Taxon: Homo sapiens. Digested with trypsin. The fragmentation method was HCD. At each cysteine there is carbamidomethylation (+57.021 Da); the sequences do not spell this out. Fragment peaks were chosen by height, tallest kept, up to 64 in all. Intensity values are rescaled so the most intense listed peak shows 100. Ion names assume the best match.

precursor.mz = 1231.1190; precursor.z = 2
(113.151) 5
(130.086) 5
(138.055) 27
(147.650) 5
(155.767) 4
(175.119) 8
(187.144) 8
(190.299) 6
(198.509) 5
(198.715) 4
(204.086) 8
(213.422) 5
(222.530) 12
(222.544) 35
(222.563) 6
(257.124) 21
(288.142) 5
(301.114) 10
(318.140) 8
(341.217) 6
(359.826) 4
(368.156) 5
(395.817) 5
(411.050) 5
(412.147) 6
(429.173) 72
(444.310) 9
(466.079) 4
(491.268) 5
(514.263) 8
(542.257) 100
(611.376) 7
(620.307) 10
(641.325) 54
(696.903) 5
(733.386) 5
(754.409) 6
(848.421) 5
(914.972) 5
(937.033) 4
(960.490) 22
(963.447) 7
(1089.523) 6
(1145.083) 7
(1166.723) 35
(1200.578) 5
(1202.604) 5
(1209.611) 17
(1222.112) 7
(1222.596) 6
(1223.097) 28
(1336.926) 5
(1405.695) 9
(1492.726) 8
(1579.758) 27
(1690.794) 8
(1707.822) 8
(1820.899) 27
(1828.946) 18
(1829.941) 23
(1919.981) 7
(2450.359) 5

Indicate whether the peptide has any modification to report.
Yes. To report: carbamylation on the N-terminus.

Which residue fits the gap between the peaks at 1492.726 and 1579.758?
The spacing of 87.032 matches serine (S), whose residue mass is 87.032.

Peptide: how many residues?
Its length is 22 residues.

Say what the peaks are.
y1-NH3+ 130.086 | int. QQ 257.124 | b2+ 301.114 | int. QIV 341.217 | b3-NH3+ 412.147 | b3+ 429.173 | y4+ 491.268 | a4+ 514.263 | b4+ 542.257 | y5+ 620.307 | b5+ 641.325 | y6+ 733.386 | b6+ 754.409 | y7+ 848.421 | y18++ 960.490 | y8+ 963.447 | y21++ 1145.083 | precursor-H2O++ 1222.112 | precursor-NH3++ 1222.596 | y13+ 1405.695 | y14+ 1492.726 | y15+ 1579.758 | y16-NH3+ 1690.794 | y16+ 1707.822 | y17+ 1820.899 | y18+ 1919.981

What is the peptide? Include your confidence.
[Carbamyl]-EQQIVIQSSGGLSKDDIENMVK
Chance of being right: 99%
Runners-up: nothing close

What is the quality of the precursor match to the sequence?
Against the calculated m/z of 1231.1156, the error is +2.8 ppm.